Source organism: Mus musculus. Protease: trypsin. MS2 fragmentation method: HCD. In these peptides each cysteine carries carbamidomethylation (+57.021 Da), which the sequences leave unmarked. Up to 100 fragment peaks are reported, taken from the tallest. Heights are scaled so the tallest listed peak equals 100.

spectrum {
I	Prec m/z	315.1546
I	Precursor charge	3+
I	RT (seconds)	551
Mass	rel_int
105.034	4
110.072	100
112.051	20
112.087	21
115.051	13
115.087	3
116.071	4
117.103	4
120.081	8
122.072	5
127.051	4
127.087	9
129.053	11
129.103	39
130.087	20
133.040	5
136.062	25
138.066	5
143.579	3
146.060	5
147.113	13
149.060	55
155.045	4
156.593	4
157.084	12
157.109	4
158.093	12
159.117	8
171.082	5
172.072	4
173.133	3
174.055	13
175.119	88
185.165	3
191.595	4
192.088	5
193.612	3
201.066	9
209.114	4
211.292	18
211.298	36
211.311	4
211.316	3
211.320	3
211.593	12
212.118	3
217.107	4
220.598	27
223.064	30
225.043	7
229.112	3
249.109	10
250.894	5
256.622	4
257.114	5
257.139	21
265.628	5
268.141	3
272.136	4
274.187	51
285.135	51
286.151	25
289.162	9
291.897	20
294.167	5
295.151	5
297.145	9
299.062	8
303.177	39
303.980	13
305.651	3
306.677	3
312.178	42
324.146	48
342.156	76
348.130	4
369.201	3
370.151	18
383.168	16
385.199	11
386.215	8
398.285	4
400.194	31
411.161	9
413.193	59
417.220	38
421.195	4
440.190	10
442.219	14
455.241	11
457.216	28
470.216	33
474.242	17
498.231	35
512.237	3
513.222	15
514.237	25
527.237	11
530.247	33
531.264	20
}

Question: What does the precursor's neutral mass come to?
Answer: 942.442 Da; that is (m/z − 1.00728) times 3.

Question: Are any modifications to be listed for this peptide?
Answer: Negative.

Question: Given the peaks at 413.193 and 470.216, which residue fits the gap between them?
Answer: The peaks are 57.023 apart, matching glycine (G) with residue mass 57.021.

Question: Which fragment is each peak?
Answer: y1 at 175.119; y2 at 303.177; y3 at 417.220; y3++ at 209.114; y4 at 474.242; y5 at 531.264; b2 at 285.135; b3 at 342.156; b4 at 413.193; b5 at 470.216; b6 at 527.237; y1-H2O at 157.109; y1-NH3 at 158.093; y2-NH3 at 286.151; y2-NH3++ at 143.579; y3-NH3 at 400.194; y4-NH3 at 457.216; y4-NH3++ at 229.112; y5-NH3 at 514.237; b3-H2O at 324.146; a2 at 257.139; a4 at 385.199; a5 at 442.219; int. GG at 115.051; int. GN at 172.072; imm H at 110.072; imm R-NH3 at 112.087; imm F at 120.081

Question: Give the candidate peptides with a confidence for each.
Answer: HFGAGGNQR, probability 0.99